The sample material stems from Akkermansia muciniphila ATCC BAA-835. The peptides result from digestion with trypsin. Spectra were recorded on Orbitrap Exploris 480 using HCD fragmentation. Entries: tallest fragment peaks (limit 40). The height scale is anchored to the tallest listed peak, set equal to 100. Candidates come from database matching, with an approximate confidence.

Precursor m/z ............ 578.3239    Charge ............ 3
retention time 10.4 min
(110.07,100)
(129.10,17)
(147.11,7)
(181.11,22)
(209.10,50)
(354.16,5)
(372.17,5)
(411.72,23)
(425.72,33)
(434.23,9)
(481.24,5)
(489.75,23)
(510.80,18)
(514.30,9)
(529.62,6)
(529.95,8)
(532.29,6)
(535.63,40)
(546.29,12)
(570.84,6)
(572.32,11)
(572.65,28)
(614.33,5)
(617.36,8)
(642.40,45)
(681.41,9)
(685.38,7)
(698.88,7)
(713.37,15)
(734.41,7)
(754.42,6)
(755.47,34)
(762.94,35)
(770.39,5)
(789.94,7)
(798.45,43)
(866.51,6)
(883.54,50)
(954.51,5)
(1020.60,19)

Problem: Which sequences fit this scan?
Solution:
1. HAYKNVHQIPRLEK [0.99]

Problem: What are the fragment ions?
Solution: 147.11 = y1 +K, 642.40 = y5, 755.47 = y6 +I, 883.54 = y7 +Q, 1020.60 = y8 +H, 510.80 = y8^2, 617.36 = y10^2 +NV, 681.41 = y11^2 +K, 762.94 = y12^2 +Y, 798.45 = y13^2 +A, 209.10 = b2 +HA, 372.17 = b3 +Y, 713.37 = b6 +KNV, 425.72 = b7^2 +H, 489.75 = b8^2 +Q, 546.29 = b9^2 +I, 129.10 = y1-H2O, 866.51 = y7-NH3, 754.42 = y12-NH3^2, 789.94 = y13-NH3^2, 354.16 = b3-H2O, 481.24 = b8-NH3^2, 181.11 = a2, 685.38 = a6, 572.32 = prec-H2O^3, 572.65 = prec-NH3^3, 110.07 = immonium H

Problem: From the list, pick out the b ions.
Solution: b2, b3, b6, b7, b8 and b9.